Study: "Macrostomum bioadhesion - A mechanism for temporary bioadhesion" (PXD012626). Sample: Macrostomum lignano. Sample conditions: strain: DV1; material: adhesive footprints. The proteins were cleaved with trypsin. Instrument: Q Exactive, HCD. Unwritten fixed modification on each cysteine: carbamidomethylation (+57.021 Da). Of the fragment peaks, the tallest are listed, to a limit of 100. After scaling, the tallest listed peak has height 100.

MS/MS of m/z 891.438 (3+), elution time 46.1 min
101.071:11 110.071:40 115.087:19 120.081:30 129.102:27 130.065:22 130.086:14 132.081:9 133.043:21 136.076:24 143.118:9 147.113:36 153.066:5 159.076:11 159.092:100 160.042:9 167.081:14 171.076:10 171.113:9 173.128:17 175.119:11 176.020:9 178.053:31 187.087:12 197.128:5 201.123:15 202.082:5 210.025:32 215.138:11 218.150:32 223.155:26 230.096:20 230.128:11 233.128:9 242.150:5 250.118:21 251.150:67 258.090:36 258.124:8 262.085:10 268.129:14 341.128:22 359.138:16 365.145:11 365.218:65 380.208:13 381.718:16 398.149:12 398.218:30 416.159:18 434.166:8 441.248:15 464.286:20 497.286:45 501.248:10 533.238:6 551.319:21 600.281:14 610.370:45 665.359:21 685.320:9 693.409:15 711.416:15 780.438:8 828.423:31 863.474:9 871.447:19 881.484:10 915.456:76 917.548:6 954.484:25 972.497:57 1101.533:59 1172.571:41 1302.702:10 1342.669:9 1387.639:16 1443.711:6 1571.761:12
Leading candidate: HLFVLTCTPCTGLAWSYNSVFAK (prob. 99%)
Mods: only the fixed ones
Formula: C123H182N30O33S2
Observed mass: 2671.292 Da
Order not shown by the fragments: H1-L2, P9-C10
Ions assigned:
159.09 W immonium
915.46 y8
251.15 b2
365.22 y3
1101.53 y9
972.50 b8
610.37 b5
497.29 b4
1172.57 y10
110.07 H immonium
258.09 internal PC
147.11 y1
218.15 y2
828.42 y7
120.08 F immonium
398.22 b3
129.10 y1-H2O
223.16 a2
954.48 b8-H2O
136.08 Y immonium
341.13 internal CTP-H2O
133.04 C(cam) immonium
665.36 y6
551.32 y5
230.10 internal PC-CO
464.29 y4
871.45 b7
416.16 internal PCTG
359.14 internal CTP
1387.64 b12
711.42 b6
693.41 b6-H2O
201.12 y2-NH3
600.28 internal PCTGLA
130.09 y1-NH3
380.21 b3-H2O
1571.76 b14
159.08 internal TG
215.14 internal LT
365.15 internal SYN
230.13 internal AW-CO
262.09 internal TC
171.11 internal GL
143.12 internal GL-CO
1342.67 y12
685.32 b12-H2O^2
258.12 internal AW
1443.71 y13
197.13 internal LT-H2O
242.15 internal GLA
202.08 internal NS